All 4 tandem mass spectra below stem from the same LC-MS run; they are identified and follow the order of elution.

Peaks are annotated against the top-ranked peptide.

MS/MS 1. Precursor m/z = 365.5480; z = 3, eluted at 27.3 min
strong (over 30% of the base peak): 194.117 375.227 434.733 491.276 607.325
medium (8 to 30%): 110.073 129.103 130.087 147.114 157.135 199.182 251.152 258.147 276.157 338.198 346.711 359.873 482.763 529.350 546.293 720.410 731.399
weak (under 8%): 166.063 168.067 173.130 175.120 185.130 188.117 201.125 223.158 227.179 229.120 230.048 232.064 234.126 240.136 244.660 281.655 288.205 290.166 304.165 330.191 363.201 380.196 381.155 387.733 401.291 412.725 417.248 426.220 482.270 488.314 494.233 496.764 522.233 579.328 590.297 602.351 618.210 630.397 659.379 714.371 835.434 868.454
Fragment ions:
m/z 147.114: y1
m/z 276.157: y2
m/z 375.227: y3
m/z 188.117: y3++
m/z 488.314: y4
m/z 244.660: y4++
m/z 602.351: y5
m/z 731.399: y6
m/z 868.454: y7
m/z 434.733: y7++
m/z 491.276: y8++
m/z 227.179: b2
m/z 607.325: b5
m/z 304.165: b5++
m/z 720.410: b6
m/z 129.103: y1-H2O
m/z 130.087: y1-NH3
m/z 258.147: y2-H2O
m/z 714.371: y6-NH3
m/z 426.220: y7-NH3++
m/z 482.270: y8-H2O++
m/z 482.763: y8-NH3++
m/z 590.297: b5-NH3
m/z 199.182: a2
m/z 579.328: a5
m/z 359.873: p-NH3+++
m/z 201.125: internal-VE-CO
m/z 223.158: internal-IH-CO
m/z 229.120: internal-VE
m/z 251.152: internal-IH
m/z 380.196: internal-IHE
m/z 381.155: internal-HEN
m/z 110.073: immonium H
Sequences that fit:
1. IIHENIVEK (high, 99%)
Source protein: Centromere protein N (CENPN, Q96H22)

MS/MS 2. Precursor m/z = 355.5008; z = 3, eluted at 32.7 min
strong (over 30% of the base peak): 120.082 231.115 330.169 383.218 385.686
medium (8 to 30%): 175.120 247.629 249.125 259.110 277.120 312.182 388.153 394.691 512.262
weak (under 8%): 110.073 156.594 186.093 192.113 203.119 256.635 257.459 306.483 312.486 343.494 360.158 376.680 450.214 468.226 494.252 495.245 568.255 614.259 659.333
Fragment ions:
m/z 175.120: y1
m/z 312.182: y2
m/z 156.594: y2++
m/z 383.218: y3
m/z 192.113: y3++
m/z 512.262: y4
m/z 256.635: y4++
m/z 659.333: y5
m/z 330.169: y5++
m/z 394.691: y6++
m/z 468.226: y7++
m/z 312.486: y7+++
m/z 277.120: b2
m/z 494.252: y4-H2O
m/z 247.629: y4-H2O++
m/z 385.686: y6-H2O++
m/z 259.110: b2-H2O
m/z 388.153: b3-H2O
m/z 249.125: a2
m/z 110.073: immonium H
m/z 120.082: immonium F
Sequences that fit:
1. EFEFEAHR (high, 99%)
Source protein: Sodium channel regulatory subunit beta-3 (SCN3B, Q9NY72)

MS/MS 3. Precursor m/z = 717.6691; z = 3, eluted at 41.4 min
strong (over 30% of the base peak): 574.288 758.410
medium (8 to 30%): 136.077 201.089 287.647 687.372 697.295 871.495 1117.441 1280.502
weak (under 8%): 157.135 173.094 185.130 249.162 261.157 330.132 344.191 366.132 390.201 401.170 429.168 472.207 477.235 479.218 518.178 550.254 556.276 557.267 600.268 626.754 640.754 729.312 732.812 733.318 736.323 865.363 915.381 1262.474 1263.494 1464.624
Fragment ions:
m/z 261.157: y2
m/z 390.201: y3
m/z 477.235: y4
m/z 574.288: y5
m/z 287.647: y5++
m/z 687.372: y6
m/z 344.191: y6++
m/z 758.410: y7
m/z 871.495: y8
m/z 201.089: b2
m/z 330.132: b3
m/z 401.170: b4
m/z 472.207: b5
m/z 600.268: b6
m/z 729.312: b7
m/z 915.381: b9
m/z 1117.441: b11
m/z 1280.502: b12
m/z 1464.624: b14
m/z 556.276: y5-H2O
m/z 173.094: a2
m/z 157.135: internal-LA-CO
m/z 185.130: internal-LA
m/z 366.132: internal-SDY
m/z 479.218: internal-SDYL
m/z 136.077: immonium Y
Sequences that fit:
1. AEEAAQEN(+0.98)ASDYLAIPSENK (high, 99%)
Source protein: Sodium channel regulatory subunit beta-3 (SCN3B, Q9NY72)

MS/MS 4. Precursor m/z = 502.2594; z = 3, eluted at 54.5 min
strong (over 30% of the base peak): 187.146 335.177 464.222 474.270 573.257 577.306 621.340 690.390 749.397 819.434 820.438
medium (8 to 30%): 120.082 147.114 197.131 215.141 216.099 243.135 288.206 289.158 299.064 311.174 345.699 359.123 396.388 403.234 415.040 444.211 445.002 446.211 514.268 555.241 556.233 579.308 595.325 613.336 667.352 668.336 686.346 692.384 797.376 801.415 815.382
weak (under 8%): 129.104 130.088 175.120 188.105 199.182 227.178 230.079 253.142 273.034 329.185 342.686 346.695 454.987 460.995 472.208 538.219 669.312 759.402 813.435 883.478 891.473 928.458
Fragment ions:
m/z 175.120: y1
m/z 288.206: y2
m/z 403.234: y3
m/z 474.270: y4
m/z 621.340: y5
m/z 311.174: y5++
m/z 692.384: y6
m/z 346.695: y6++
m/z 749.397: y7
m/z 820.438: y8
m/z 891.473: y9
m/z 216.099: b2
m/z 329.185: b3
m/z 514.268: b5
m/z 613.336: b6
m/z 883.478: b10
m/z 579.308: y12-H2O++
m/z 595.325: b6-H2O
m/z 667.352: b7-NH3
m/z 188.105: a2
m/z 120.082: immonium F
Sequences that fit:
1. NTIGQVAAGAFADLR as its M+1 isotope (fairly high, 90%)
Source protein: Leucine-rich repeat and fibronectin type III domain-containing protein 1 (LRFN1, Q9P244)
Probably co-isolated: TLNDELEIIEGMK, 3+, precursor 502.26. Ions: y1 147.114, b2 215.141, y3 335.177, b4 444.211, y4 464.222, b5 573.257, y5 577.306, b6 686.346, y6 690.390, b7 815.382, y7 819.434

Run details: The analysed material came from Homo sapiens. Protein cleavage by trypsin. Fragmented using HCD.